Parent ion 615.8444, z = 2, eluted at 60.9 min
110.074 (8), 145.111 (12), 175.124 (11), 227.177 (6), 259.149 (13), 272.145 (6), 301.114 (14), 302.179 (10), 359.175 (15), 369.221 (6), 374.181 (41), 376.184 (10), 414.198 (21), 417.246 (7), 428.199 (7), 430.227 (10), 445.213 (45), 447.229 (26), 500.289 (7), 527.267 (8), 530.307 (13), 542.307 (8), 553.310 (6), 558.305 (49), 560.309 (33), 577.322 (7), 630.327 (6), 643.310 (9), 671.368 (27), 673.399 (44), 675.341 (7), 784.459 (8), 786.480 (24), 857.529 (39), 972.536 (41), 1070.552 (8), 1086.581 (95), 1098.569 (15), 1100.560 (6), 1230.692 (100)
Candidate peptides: {"(+144.10)-NDALIIASGGR": "99%"}
PTMs: an iTRAQ 4-plex tag on the N-terminus
Molecular formula: C49[13C]3H91N16[15N]O17
Cleavages seen: 6 of 10
Observed mass: 1229.674 Da
Annotation: 1230.692: precursor | 558.305: b4 | 445.213: b3 | 673.399: y7 | 374.181: b2 | 972.536: y10 | 857.529: y9 | 560.309: y6 | 447.229: y5 | 786.480: y8 | 530.307: a4 | 259.149: b1 | 542.307: y6-H2O | 784.459: b6 | 272.145: y6-NH3++

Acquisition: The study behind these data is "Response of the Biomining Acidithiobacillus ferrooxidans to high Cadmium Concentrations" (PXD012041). Species sampled: Acidithiobacillus ferrooxidans ATCC 53993. Sample details: strain: ATCC 53993; material: cells; itraq mix: control (114), adapted to 100 mM CdSO4 (115), 60 min shock in 75 mM CdSO4 (116). Protease: trypsin. For these measurements the instrument was TripleTOF 5600.